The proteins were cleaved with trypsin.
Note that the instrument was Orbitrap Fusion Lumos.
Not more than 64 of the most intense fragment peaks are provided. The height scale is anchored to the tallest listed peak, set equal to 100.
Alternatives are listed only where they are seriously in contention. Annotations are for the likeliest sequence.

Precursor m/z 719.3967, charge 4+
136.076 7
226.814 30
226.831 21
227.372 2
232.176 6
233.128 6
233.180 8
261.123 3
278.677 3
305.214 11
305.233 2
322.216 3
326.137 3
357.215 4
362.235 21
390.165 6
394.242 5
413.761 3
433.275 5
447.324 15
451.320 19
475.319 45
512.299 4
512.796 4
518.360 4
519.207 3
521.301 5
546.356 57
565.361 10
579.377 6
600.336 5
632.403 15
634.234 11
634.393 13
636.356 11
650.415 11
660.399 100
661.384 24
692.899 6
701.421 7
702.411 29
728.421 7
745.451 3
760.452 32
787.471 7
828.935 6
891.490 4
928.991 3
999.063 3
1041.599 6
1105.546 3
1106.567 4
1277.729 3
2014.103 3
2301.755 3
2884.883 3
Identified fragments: 136.08: Imm-Y; 305.21: tag ion; 357.22: b_4++; 413.76: b_5++; 451.32: y_1; 512.30: b_7-H2O++; 512.80: b_7-NH3++; 521.30: b_7++; 565.36: y_2; 600.34: b_3; 728.42: y_3; 828.94: b_13-H2O++; 891.49: y_4; 1041.60: b_7
Proposed peptide: (+304.21)-TGHLLSQPFNSSTPVLYYNK(+304.21) - strong
Mods: a TMTpro tag on the N-terminus and a TMTpro tag on K20 | Precursor mass error: +0.1 ppm | Explained intensity: 15% | Bonds covered: 8 of 19 | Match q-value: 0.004
Apparently also in the isolation window: (+304.21)-QLDVPYEEDVIANADIHAQK(+304.21), 4+, precursor 719.89. Ions: 546.36: b_2; 579.38: y_2; 650.42: y_3; 661.38: b_3; 760.45: b_4; 787.47: y_4